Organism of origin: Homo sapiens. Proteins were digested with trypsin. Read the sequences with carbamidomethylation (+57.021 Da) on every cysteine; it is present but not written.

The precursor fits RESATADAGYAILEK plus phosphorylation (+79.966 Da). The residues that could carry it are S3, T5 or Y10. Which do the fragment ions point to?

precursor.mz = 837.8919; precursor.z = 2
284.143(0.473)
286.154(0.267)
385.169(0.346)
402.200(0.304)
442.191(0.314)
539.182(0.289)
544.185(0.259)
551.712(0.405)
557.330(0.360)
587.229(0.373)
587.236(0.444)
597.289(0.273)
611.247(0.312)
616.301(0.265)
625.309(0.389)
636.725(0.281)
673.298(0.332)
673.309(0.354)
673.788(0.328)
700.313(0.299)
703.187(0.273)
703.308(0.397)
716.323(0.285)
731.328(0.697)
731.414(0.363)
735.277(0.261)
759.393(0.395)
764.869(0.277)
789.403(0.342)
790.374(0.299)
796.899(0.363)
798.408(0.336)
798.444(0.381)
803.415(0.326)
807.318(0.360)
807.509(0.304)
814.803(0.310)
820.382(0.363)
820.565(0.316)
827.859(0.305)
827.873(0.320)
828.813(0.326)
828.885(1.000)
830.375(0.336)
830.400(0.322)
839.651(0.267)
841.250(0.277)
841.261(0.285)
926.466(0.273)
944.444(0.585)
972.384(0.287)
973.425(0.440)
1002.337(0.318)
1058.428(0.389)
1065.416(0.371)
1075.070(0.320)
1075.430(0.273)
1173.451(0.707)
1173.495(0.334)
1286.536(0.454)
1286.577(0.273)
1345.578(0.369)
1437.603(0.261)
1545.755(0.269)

Looking at b6 at 616.301, b7 at 731.328 and y8 at 944.444, the match is with Y10, not with T5. On the basis of b6 at 616.301, b7 at 731.328 and y8 at 944.444, the site that fits is Y10, not S3. The position is Y10, as in RESATADAGY[Phospho]AILEK.

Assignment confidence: near certain
Peak identities:
551.712  b10++
587.229  b11++
616.301  b6
700.313  b13++
731.328  b7
828.885  precursor-H2O++
944.444  y8
1173.451  b11
1286.536  b12